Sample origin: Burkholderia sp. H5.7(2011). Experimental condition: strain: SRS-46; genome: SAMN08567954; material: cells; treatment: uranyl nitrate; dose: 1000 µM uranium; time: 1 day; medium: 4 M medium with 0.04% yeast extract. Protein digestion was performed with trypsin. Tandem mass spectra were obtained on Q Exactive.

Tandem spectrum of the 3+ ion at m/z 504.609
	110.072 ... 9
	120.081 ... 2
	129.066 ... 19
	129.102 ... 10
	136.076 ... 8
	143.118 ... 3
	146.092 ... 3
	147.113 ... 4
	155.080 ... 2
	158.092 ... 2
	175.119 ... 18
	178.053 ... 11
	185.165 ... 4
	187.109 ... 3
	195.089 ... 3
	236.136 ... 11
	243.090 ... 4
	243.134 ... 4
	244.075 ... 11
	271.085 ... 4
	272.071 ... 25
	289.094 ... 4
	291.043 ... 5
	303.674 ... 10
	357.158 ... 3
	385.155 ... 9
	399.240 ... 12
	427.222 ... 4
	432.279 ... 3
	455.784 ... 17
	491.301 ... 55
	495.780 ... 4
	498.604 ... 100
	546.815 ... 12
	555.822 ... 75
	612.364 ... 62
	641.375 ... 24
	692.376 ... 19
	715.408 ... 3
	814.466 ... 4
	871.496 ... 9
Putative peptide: QC[Carbamidomethyl]LEAIRPAGGLAR (99%)
Modifications: carbamidomethylation on C2
Formula: C63H110N22O19S
Share of listed intensity explained: 78%
Cleavages seen: 8 of 13
Order not shown by the fragments: P8-A13
Ions assigned: 175.119 (y1), 641.375 (y7), 399.240 (y8++), 455.784 (y9++), 491.301 (y10++), 555.822 (y11++), 612.364 (y12++), 692.376 (y13++), 289.094 (b2), 158.092 (y1-NH3), 546.815 (y11-H2O++), 271.085 (b2-H2O), 272.071 (b2-NH3), 385.155 (b3-NH3), 427.222 (b7-H2O++), 498.604 (prec-H2O+++), 129.066 (AG internal), 243.134 (LE internal)